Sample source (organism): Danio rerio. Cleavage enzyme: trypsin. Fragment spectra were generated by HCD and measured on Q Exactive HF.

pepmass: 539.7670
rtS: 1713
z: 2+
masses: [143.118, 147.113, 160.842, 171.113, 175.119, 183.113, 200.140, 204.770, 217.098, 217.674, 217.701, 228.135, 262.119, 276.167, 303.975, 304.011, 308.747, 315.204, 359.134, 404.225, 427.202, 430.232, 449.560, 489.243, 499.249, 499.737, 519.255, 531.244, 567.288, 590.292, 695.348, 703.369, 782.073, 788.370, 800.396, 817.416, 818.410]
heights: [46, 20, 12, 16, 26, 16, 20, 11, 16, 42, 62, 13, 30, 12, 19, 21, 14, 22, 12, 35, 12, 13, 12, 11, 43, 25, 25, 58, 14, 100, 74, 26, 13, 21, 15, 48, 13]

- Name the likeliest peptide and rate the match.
  FNNLADTQR (near certain)

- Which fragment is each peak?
  175.119	y1
404.225	y3
519.255	y4
590.292	y5
703.369	y6
817.416	y7
262.119	b2
489.243	b4
800.396	y7-17
359.134	b3-17
531.244	precursor-17^2